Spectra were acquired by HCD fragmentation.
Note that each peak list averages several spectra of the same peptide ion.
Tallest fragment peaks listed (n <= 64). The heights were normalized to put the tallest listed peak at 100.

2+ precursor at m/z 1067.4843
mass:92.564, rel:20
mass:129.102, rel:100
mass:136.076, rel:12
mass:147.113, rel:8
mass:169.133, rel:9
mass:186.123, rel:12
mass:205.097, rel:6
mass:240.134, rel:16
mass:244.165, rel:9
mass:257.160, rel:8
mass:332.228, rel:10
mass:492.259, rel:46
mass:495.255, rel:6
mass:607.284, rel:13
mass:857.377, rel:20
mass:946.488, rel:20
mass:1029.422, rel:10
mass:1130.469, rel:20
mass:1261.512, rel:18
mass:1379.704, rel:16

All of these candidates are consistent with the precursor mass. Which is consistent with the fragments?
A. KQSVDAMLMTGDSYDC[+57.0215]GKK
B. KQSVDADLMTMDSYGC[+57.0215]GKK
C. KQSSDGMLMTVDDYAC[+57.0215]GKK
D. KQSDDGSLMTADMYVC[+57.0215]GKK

Answer: A

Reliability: high
Assignments: 129.102 y1-H2O, 136.076 Imm-Y, 147.113 y1, 186.123 internal GK, 240.134 b2-NH3, 257.160 b2, 332.228 y3, 492.259 y4, 607.284 y5, 857.377 y7, 1029.422 y9, 1130.469 y10, 1261.512 y11